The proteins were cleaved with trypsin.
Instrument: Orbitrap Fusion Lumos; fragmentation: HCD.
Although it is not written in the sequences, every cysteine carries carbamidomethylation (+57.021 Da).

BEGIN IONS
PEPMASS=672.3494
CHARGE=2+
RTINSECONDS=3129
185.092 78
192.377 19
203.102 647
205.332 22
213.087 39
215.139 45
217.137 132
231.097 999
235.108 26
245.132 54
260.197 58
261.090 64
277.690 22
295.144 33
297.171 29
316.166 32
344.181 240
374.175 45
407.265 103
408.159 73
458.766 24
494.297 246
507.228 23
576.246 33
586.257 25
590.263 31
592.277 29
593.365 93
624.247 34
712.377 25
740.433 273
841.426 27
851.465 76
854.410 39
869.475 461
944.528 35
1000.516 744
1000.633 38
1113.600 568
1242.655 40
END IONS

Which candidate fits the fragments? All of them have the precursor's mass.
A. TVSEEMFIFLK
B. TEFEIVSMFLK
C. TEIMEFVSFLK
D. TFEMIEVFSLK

C fits best. For the b and y ions, the match counts are 3 for A, 5 for B, 10 for C and 4 for D.

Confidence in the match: 0.99
Annotated peaks: a2 (203.10), b2-H2O (213.09), IM-CO internal (217.14), b2 (231.10), SF internal (235.11), IM internal (245.13), y2 (260.20), ME internal (261.09), b3 (344.18), EIM internal (374.18), y3 (407.27), MEF internal (408.16), y4 (494.30), MEFV internal (507.23), b5-H2O (586.26), y5 (593.37), y6 (740.43), y7-H2O (851.47), y7 (869.48), y8 (1000.52), y9 (1113.60)